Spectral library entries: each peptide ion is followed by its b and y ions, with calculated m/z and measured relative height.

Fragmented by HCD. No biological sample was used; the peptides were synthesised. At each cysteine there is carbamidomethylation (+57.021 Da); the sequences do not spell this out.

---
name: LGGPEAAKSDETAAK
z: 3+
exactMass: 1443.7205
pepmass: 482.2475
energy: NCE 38
msms:
  145.097: 5  # y3++
  147.113: 100  # y1+
  171.113: 63  # b2+
  218.150: 91  # y2+
  228.134: 15  # b3+
  289.187: 37  # y3+
  325.187: 2  # b4+
  390.235: 45  # y4+
  425.219: 17  # y8++
  460.738: 11  # y9++
  496.256: 21  # y10++
  519.277: 42  # y5+
  525.267: 2  # b6+
  560.778: 15  # y11++
  609.304: 42  # y12++
  634.304: 23  # y6+
  637.815: 18  # y13++
  666.326: 51  # y14++
  721.336: 88  # y7+
  849.431: 52  # y8+
  920.468: 55  # y9+
  991.505: 42  # y10+
  1120.548: 13  # y11+

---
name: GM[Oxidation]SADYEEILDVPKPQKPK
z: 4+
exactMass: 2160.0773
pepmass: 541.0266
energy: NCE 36
msms:
  147.113: 10  # y1+
  205.064: 22  # b2+
  244.166: 45  # y2+
  292.096: 8  # b3+
  363.133: 3  # b4+
  363.237: 5  # y6++
  372.261: 14  # y3+
  411.763: 61  # y7++
  461.298: 28  # y8++
  478.160: 18  # b5+
  518.811: 38  # y9++
  575.353: 41  # y10++
  597.372: 100  # y5+
  631.895: 13  # y11++
  641.224: 14  # b6+
  696.417: 9  # y12++
  725.467: 14  # y6+
  770.266: 8  # b7+
  822.520: 93  # y7+
  899.309: 10  # b8+
  921.588: 8  # y8+
  1036.615: 17  # y9+
  1149.699: 7  # y10+

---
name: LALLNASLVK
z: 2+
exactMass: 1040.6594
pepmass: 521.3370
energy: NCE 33
msms:
  147.113: 11  # y1+
  185.128: 100  # b2+
  246.181: 10  # y2+
  298.213: 38  # b3+
  359.265: 7  # y3+
  372.734: 3  # y7++
  411.297: 2  # b4+
  429.276: 7  # y8++
  446.297: 13  # y4+
  517.334: 16  # y5+
  631.377: 91  # y6+
  683.409: 1  # b7+
  744.461: 77  # y7+
  857.545: 68  # y8+
  928.583: 31  # y9+

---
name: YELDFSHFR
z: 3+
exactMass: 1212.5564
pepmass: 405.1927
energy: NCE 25
msms:
  175.119: 9  # y1+
  230.127: 9  # y3++
  273.643: 9  # y4++
  293.113: 30  # b2+
  322.187: 20  # y2+
  347.177: 46  # y5++
  404.690: 51  # y6++
  459.246: 25  # y3+
  461.233: 100  # y7++
  521.224: 2  # b4+
  525.754: 31  # y8++
  546.278: 45  # y4+
  693.347: 35  # y5+
  808.374: 45  # y6+

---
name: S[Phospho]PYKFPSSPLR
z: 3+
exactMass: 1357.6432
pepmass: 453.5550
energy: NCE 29
msms:
  175.119: 16  # y1+
  193.132: 19  # y3++
  236.648: 4  # y4++
  288.203: 7  # y2+
  328.690: 15  # y6++
  385.256: 73  # y3+
  402.224: 4  # y7++
  466.272: 17  # y8++
  472.288: 42  # y4+
  547.803: 13  # y9++
  559.320: 36  # y5+
  596.330: 24  # y10++
  656.373: 100  # y6+
  703.285: 4  # b5+
  803.441: 55  # y7+
  931.536: 9  # y8+

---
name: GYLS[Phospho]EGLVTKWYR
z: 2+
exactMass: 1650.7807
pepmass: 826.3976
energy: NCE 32
msms:
  175.119: 35  # y1+
  221.092: 31  # b2+
  334.176: 5  # b3+
  338.182: 23  # y2+
  483.282: 6  # y7++
  511.793: 8  # y8++
  524.262: 49  # y3+
  652.357: 30  # y4+
  659.813: 7  # y10++
  753.404: 82  # y5+
  852.473: 75  # y6+
  965.557: 27  # y7+
  1022.578: 100  # y8+
  1151.621: 14  # y9+
  1318.619: 7  # y10+

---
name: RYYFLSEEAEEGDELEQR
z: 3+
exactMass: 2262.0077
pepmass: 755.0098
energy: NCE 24
msms:
  175.119: 12  # y1+
  303.178: 24  # y2+
  320.172: 2  # b2+
  372.197: 2  # b5++
  415.713: 1  # b6++
  423.701: 1  # y7++
  432.220: 41  # y3+
  480.235: 4  # b7++
  483.235: 8  # b3+
  488.223: 8  # y8++
  544.756: 37  # b8++
  545.304: 18  # y4+
  552.744: 7  # y9++
  580.275: 34  # b9++
  588.262: 8  # y10++
  630.303: 17  # b4+
  644.796: 22  # b10++
  652.784: 2  # y11++
  674.347: 14  # y5+
  709.317: 10  # b11++
  717.305: 2  # y12++
  737.828: 6  # b12++
  743.388: 49  # b5+
  789.374: 25  # y6+
  795.341: 8  # b13++
  830.420: 20  # b6+
  846.395: 100  # y7+
  859.863: 13  # b14++
  890.897: 5  # y15++
  916.405: 2  # b15++
  959.462: 35  # b7+
  975.438: 53  # y8+
  1088.505: 44  # b8+
  1104.480: 29  # y9+
  1159.542: 31  # b9+
  1175.517: 13  # y10+
  1288.584: 20  # b10+
  1304.560: 3  # y11+
  1417.627: 2  # b11+

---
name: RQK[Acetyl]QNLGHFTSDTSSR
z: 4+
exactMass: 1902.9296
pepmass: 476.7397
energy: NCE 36
msms:
  175.119: 38  # y1+
  225.619: 3  # y4++
  228.140: 42  # b3++
  262.151: 39  # y2+
  285.167: 38  # b2+
  292.169: 3  # b4++
  349.183: 100  # y3+
  405.733: 8  # b6++
  450.231: 91  # y4+
  455.272: 74  # b3+
  502.773: 25  # b8++
  519.236: 19  # y9++
  547.747: 11  # y10++
  565.258: 27  # y5+
  576.307: 6  # b9++
  583.331: 26  # b4+
  604.289: 7  # y11++
  626.831: 2  # b10++
  652.290: 37  # y6+
  661.310: 7  # y12++
  670.347: 3  # b11++
  697.374: 34  # b5+
  727.860: 8  # b12++
  753.337: 53  # y7+
  810.458: 10  # b6+
  867.480: 24  # b7+
  900.406: 65  # y8+
  1004.538: 2  # b8+
  1037.465: 6  # y9+
  1094.486: 7  # y10+

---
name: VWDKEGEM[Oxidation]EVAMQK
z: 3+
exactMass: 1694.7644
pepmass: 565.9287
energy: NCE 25
msms:
  147.113: 4  # y1+
  275.171: 2  # y2+
  286.155: 16  # b2+
  401.182: 1  # b3+
  406.212: 3  # y3+
  426.701: 2  # y7++
  477.249: 10  # y4+
  496.213: 1  # b8++
  560.734: 5  # b9++
  576.317: 5  # y5+
  610.269: 2  # b10++
  645.787: 2  # b11++
  648.302: 9  # y11++
  705.360: 4  # y6+
  705.816: 100  # y12++
  798.855: 68  # y13++
  844.384: 4  # b7+
  852.395: 1  # y7+
  1038.459: 3  # y9+
  1120.462: 2  # b9+
  1167.502: 3  # y10+

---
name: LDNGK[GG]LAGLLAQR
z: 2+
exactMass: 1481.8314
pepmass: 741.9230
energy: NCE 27
msms:
  175.119: 12  # y1+
  229.118: 6  # b2+
  303.178: 14  # y2+
  343.161: 5  # b3+
  374.215: 26  # y3+
  400.183: 4  # b4+
  487.299: 25  # y4+
  542.335: 4  # y9++
  570.846: 12  # y10++
  600.383: 9  # y5+
  627.867: 36  # y11++
  642.321: 53  # b5+
  657.404: 81  # y6+
  685.381: 24  # y12++
  728.441: 100  # y7+
  755.405: 27  # b6+
  826.442: 28  # b7+
  841.525: 95  # y8+
  883.463: 6  # b8+
  996.547: 15  # b9+
  1083.663: 9  # y9+
  1109.631: 13  # b10+
  1140.685: 15  # y10+
  1180.668: 5  # b11+
  1254.728: 4  # y11+
  1308.727: 6  # b12+

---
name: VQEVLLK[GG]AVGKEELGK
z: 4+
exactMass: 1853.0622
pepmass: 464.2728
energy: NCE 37
msms:
  147.113: 50  # y1+
  204.134: 69  # y2+
  228.134: 70  # b2+
  317.218: 32  # y3+
  357.177: 82  # b3+
  380.714: 26  # y7++
  430.248: 22  # y8++
  446.261: 31  # y4+
  456.245: 22  # b4+
  465.766: 32  # y9++
  569.329: 10  # b5+
  575.304: 27  # y5+
  586.835: 36  # y10++
  643.377: 24  # y11++
  699.919: 8  # y12++
  703.398: 12  # y6+
  760.420: 100  # y7+
  859.488: 46  # y8+
  930.525: 62  # y9+
  1172.663: 7  # y10+

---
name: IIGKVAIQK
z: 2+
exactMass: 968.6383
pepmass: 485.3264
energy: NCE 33
msms:
  147.113: 18  # y1+
  227.175: 15  # b2+
  275.171: 9  # y2+
  284.197: 5  # b3+
  343.732: 4  # y6++
  372.242: 16  # y7++
  388.255: 10  # y3+
  412.292: 4  # b4+
  428.784: 30  # y8++
  459.293: 19  # y4+
  511.360: 3  # b5+
  558.361: 22  # y5+
  582.397: 11  # b6+
  686.456: 5  # y6+
  695.481: 6  # b7+
  743.477: 100  # y7+
  823.540: 2  # b8+
  856.561: 18  # y8+